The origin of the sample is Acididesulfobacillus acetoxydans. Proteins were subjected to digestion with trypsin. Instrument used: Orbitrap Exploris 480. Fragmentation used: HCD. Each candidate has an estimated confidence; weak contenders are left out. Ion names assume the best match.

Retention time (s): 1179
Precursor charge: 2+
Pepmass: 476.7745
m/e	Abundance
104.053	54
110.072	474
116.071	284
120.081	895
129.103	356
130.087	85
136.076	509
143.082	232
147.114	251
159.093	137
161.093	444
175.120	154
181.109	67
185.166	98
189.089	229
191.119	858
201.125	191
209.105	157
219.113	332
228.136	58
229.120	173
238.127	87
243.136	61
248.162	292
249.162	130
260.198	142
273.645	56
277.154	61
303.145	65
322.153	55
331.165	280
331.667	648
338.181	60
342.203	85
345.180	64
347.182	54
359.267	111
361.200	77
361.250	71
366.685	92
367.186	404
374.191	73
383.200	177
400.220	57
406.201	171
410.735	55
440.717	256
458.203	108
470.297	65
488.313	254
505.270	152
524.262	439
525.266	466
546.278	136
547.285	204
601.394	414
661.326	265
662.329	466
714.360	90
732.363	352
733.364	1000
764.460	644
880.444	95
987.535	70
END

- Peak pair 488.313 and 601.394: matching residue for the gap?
  Peak-to-peak difference 113.081; matches leucine or isoleucine (L/I), residue mass 113.084.

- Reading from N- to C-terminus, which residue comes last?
  The residue is lysine (K).

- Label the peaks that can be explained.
  147.114 y1 +K, 260.198 y2 +I, 359.267 y3 +V, 488.313 y4 +E, 601.394 y5 +I, 764.460 y6 +Y, 189.089 b2 +ST, 129.103 y1-18, 130.087 y1-17, 470.297 y4-18, 161.093 a2, 342.203 IEV internal, 406.201 YIE internal, 505.270 YIEV internal, 136.076 imm Y

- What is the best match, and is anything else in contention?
  - STYIEVIK (confidence 99%)

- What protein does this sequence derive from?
  Lactose synthase/undecaprenyldiphospho-muramoylpentapeptide beta-N-acetylglucosaminyltransferase (DEACI_0080, A0A8S0W1K8), residues 56 to 63.

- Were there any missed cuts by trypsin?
  None.

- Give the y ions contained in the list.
  y1, y2, y3, y4, y5 and y6.